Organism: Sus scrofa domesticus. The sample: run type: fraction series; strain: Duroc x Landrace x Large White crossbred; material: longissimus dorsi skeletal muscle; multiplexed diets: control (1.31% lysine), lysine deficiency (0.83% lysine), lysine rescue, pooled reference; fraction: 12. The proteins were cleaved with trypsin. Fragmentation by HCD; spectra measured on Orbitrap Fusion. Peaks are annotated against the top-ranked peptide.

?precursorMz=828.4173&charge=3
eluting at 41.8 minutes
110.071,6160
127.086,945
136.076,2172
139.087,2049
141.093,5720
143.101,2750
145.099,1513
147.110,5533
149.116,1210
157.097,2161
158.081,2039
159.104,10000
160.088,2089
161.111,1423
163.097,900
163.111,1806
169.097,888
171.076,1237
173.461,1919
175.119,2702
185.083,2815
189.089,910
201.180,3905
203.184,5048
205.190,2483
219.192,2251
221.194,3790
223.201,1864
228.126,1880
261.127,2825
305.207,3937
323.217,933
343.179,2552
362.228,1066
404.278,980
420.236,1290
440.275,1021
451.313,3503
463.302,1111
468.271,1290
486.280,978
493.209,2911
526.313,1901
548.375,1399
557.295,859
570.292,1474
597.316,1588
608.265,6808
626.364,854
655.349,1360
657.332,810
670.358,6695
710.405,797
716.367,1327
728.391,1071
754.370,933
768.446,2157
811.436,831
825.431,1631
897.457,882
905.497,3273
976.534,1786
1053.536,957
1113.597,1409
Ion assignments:
175.119: y1
526.313: y4
655.349: y5
768.446: y6
905.497: y7
976.534: y8
1113.597: y9
557.295: y9 2+
468.271: b1
597.316: b2
710.405: b3
825.431: b4
1053.536: b6
754.370: b10 2+
440.275: a1
110.071: H immonium
136.076: Y immonium
Top candidate: (itraq8)-YEIDLDTSEHAHLEHITR
Probability: 99%
Backbone bonds with an ion: 12 of 17 | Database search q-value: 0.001 | Measured neutral mass: 2482.230 Da